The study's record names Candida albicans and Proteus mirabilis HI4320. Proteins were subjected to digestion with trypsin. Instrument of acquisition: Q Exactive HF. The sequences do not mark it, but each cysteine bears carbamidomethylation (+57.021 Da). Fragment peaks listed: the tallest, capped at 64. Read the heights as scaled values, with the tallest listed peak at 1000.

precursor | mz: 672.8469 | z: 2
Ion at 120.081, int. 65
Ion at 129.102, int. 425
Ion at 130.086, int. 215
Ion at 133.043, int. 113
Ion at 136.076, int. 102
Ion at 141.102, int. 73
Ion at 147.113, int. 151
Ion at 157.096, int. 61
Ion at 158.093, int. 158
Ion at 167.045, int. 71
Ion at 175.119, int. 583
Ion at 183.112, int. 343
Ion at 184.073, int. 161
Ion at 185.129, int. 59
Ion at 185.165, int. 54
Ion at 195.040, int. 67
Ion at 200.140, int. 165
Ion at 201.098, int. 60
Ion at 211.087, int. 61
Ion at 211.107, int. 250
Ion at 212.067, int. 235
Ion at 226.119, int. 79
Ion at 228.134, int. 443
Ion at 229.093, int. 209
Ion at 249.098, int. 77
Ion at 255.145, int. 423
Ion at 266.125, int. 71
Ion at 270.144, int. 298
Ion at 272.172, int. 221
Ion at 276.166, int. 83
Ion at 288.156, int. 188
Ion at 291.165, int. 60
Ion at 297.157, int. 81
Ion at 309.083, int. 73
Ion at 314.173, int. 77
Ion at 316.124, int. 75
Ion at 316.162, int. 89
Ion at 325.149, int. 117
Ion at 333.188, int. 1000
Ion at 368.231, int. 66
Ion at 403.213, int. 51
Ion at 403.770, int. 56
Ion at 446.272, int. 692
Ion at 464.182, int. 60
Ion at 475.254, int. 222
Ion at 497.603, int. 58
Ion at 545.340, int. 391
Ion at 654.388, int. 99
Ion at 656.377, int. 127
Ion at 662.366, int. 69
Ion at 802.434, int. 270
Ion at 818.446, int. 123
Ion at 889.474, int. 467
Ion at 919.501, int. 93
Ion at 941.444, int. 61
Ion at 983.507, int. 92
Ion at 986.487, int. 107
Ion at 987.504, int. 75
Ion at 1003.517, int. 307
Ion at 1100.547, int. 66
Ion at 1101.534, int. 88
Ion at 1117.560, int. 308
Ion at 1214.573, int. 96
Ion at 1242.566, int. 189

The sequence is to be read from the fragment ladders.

Since the precursor at m/z 672.8469 has charge 2+, its neutral mass is 1343.679 Da.

y series (read from the C-terminus; start 19.018, water plus a proton):
y1 175.119: +156.101 = R
y2 276.166: +101.047 = T
y3 333.188: +57.022 = G
y4 446.272: +113.084 = L/I
y5 545.340: +99.068 = V
y7 802.434: +257.094 = a gap that fits C(+57.02) + P, or E + Q (order open)
y8 889.474: +87.040 = S
y9 1003.517: +114.043 = N
y10 1117.560: +114.043 = N
Delta (MH+ - last y): 227.13 = a gap that fits A + R, or L/I + N, or Q + V (order open)

Result: [227.13 Da]NNS[257.094 Da]VLGTR, incomplete where a mass is shown. L = Leu or Ile.

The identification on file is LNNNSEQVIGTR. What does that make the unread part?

LN accounts for the 227.13 gap (calc. 227.127).
EQ accounts for the 257.094 gap (calc. 257.101).
Whole peptide: calculated 1343.679 Da, measured 1343.679.

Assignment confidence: almost certain
Explained peaks: 175.12 y1 | 276.17 y2 | 333.19 y3 | 446.27 y4 | 545.34 y5 | 802.43 y7 | 889.47 y8 | 1003.52 y9 | 1117.56 y10 | 228.13 b2 | 158.09 y1-17 | 316.16 y3-17 | 656.38 y6-17 | 986.49 y9-17 | 1214.57 y11-17 | 211.11 b2-17 | 325.15 b3-17 | 200.14 a2 | 201.10 int NN-28 | 229.09 int NN | 316.12 int NNS